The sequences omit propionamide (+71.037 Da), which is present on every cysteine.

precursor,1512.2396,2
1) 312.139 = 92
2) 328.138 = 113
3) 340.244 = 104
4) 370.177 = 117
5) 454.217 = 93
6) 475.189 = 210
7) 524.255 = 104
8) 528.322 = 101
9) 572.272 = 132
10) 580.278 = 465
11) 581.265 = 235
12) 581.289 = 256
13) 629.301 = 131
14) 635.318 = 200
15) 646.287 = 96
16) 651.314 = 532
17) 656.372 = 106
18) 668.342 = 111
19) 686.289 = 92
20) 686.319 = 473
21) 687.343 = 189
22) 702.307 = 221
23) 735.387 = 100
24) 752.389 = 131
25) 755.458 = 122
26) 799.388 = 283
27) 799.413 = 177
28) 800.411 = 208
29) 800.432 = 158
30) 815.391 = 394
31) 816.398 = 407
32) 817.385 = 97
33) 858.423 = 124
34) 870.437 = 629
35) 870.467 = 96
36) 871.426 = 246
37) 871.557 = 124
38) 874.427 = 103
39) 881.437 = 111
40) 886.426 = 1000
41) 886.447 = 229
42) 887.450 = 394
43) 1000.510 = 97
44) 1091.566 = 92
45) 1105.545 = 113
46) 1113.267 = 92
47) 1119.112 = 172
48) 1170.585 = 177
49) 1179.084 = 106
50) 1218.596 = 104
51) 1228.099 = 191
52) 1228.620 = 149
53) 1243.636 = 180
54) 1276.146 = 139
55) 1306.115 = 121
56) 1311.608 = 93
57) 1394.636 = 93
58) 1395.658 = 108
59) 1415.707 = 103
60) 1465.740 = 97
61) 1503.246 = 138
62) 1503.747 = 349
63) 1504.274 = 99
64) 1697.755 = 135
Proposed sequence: [+27.9949]-VSMELGGLAPFIVFDSANVDQAVAGAMASK (0.40)
Identified fragments: b9 = 886.426, b8 isotope = 816.398, b8 = 815.391, prec-NH3²⁺ = 1503.747, b7 = 702.307, b4 = 475.189, y7 = 635.318, b12 = 1243.636, prec-H2O²⁺ = 1503.246, b3-H2O = 328.138, y25²⁺ = 1218.596

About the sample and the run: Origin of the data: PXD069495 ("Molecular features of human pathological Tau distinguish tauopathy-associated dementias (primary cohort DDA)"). Species: Homo sapiens. Sample details: material: cerebral cortex; clinical group: chronic traumatic encephalopathy; extract: sarkosyl-insoluble fraction. Cleaved with trypsin. MS instrument: timsTOF Pro.